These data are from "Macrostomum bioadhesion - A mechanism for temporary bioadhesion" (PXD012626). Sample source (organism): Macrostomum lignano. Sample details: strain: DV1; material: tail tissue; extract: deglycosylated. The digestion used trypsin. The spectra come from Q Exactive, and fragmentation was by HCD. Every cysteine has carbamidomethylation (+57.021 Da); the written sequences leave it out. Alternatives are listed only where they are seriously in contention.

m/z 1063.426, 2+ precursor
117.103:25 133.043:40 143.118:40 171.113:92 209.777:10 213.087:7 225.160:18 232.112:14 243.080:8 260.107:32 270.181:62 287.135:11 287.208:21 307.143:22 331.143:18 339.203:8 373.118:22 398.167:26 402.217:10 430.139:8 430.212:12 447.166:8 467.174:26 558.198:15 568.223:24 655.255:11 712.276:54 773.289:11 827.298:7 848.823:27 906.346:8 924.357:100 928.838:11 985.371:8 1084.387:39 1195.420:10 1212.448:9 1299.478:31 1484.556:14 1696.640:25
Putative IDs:
  AVVCPDGQSQCPDGSTCCK (prob. 99%)
Modifications: only the fixed ones | Elemental formula: C81H132N26O33S4 | Monoisotopic mass: 2124.8333 Da | Matched intensity: 83% | Measured neutral mass: 2124.837 Da
Peak assignments: 133.043 [immonium C(cam)]; 143.118 [a2]; 171.113 [b2]; 213.087 [PD internal]; 232.112 [VC-CO internal]; 260.107 [VC internal]; 270.181 [b3]; 307.143 [y2]; 373.118 [CPD internal]; 398.167 [PDGQ internal]; 402.217 [a4]; 430.139 [CPDG internal]; 430.212 [b4]; 467.174 [y3]; 568.223 [y4]; 655.255 [y5]; 712.276 [y6]; 827.298 [y7]; 848.823 [y15++]; 906.346 [y8-H2O]; 924.357 [y8]; 928.838 [y16++]; 1084.387 [y9]; 1195.420 [y10-NH3]; 1212.448 [y10]; 1299.478 [y11]; 1484.556 [y13]; 1696.640 [y15]